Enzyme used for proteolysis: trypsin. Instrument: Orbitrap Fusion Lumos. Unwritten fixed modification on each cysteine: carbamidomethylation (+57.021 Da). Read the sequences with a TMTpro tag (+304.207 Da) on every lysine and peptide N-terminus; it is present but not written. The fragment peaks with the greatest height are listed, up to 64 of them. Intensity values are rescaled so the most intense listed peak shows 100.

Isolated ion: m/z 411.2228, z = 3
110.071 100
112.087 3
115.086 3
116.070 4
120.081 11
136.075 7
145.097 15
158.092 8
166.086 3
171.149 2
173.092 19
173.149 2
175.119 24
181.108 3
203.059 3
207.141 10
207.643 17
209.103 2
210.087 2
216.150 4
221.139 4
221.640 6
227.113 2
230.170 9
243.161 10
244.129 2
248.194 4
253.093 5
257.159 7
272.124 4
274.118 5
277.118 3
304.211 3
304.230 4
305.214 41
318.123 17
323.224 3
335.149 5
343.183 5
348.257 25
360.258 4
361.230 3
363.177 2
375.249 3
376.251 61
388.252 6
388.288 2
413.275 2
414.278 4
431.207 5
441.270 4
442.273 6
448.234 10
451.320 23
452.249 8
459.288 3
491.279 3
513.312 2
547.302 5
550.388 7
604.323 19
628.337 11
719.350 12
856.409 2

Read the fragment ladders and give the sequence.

With m/z 411.2228 and charge 3+, the precursor has a neutral mass of 1230.647 Da.

y series, C-terminal residue first, counted from water plus a proton (19.018):
y1 175.119: +156.101 = R
y2 335.149: +160.030 = C(+57.02)
y3 448.234: +113.085 = L/I
y4 547.302: +99.068 = V
y5 604.323: +57.021 = G
y6 719.350: +115.027 = D
y7 856.409: +137.059 = H
What remains between the final y ion and the whole peptide (MH+)? 375.24 = A with the terminal +304.21

The b-ion series, read from the N-terminus, with a start of 1.007 (one proton):
b1 376.251: +375.244 = A with the terminal +304.21
b2 513.312: +137.061 = H
b3 628.337: +115.025 = D

So the match is AHDGVLCR, and its mass works out to 1230.646 Da. The masses do not tell L from I, so that choice is not read from the ladders.

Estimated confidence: very high
Identified fragments: y(1) = 175.119, y(2) = 335.149, y(3) = 448.234, y(4) = 547.302, y(5) = 604.323, y(6) = 719.350, y(7) = 856.409, b(1) = 376.251, b(2) = 513.312, b(2)++ = 257.159, b(3) = 628.337, b(4)++ = 343.183, y(1)-NH3 = 158.092, y(2)-NH3 = 318.123, y(3)-NH3 = 431.207, a(1) = 348.257, int(HD) = 253.093, int(DGV) = 272.124, Imm-H = 110.071, Imm-R-NH3 = 112.087, cleaved tag = 305.214